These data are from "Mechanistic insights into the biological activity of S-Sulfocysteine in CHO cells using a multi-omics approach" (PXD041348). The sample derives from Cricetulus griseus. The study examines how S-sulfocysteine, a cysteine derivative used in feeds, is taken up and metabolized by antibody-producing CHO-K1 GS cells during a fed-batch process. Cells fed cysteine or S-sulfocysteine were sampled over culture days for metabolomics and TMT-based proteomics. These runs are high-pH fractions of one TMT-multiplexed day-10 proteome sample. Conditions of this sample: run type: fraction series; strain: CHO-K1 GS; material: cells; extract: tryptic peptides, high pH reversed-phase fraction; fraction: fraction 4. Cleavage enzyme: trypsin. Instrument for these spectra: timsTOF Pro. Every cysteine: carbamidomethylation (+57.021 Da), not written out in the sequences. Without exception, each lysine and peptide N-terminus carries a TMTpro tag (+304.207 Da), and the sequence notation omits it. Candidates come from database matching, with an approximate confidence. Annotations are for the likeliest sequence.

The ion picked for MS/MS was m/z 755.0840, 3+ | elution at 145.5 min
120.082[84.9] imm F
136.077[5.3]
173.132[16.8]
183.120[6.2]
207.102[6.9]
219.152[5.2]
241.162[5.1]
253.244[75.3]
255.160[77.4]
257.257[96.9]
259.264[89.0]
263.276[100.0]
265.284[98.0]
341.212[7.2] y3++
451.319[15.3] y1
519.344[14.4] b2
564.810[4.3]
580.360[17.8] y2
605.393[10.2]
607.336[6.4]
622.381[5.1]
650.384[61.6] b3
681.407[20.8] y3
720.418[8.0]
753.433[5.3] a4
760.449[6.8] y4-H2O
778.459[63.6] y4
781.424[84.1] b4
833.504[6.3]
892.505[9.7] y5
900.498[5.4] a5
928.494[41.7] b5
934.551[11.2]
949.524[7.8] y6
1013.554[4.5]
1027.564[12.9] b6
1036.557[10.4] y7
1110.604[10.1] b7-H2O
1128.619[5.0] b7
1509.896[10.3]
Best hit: TLMMFVTVSGNPTEK (0.99)
Formula: C88[13C]14H169N19[15N]4O29S2
Theoretical neutral mass: 2262.2249 Da
Precursor mass error: +2.3 ppm
Bonds covered: 13 of 14
Protein match: LRP chaperone MESD (Mesd, G3I9P1)
Protein positions: 105-119